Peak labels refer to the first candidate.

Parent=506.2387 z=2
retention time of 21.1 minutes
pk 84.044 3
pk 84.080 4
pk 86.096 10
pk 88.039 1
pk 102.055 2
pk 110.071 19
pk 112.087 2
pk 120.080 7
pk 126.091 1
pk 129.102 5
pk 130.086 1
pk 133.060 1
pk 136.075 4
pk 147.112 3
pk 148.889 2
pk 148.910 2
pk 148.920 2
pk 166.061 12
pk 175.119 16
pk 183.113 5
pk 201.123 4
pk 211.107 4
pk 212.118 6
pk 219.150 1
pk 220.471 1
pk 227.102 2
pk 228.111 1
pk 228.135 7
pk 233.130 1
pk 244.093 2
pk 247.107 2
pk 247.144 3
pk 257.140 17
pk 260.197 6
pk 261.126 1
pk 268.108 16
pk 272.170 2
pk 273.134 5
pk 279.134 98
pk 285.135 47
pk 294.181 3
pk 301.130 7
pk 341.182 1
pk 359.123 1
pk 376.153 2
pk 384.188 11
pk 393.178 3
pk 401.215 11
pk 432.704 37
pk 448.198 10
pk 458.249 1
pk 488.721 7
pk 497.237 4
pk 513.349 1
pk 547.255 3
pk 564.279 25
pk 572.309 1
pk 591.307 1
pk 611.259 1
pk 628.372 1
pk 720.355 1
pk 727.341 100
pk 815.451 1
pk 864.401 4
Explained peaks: 175.119: y1 +R; 401.215: y3 +PE; 564.279: y4 +Y; 727.341: y5 +Y; 864.401: y6 +H; 432.704: y6^2; 285.135: b2 +FH; 448.198: b3 +Y; 611.259: b4 +Y; 384.188: y3-NH3; 547.255: y4-NH3; 257.140: a2; 497.237: prec-H2O^2; 227.102: internal PE; 233.130: internal YP-CO; 261.126: internal YP; 273.134: internal HY-CO; 301.130: internal HY; 84.044: imm. E-H2O; 102.055: imm. E; 110.071: imm. H; 112.087: imm. R-NH3; 120.080: imm. F; 136.075: imm. Y
Proposed sequence: FHYYPER
Est. probability: 0.99
Chemical formula: C49H62N12O12
Theoretical neutral mass: 1010.4610 Da
Share of listed intensity explained: 60%
From protein: Enoyl-CoA reductase (H2D5N5)
Protein's organism: Toxoplasma gondii

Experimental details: In terms of species, the sample is from Toxoplasma gondii ME49. Sample conditions: strain: ME49; extract: in-gel tryptic digest. Proteolysis was carried out with trypsin. Acquired on Orbitrap Eclipse.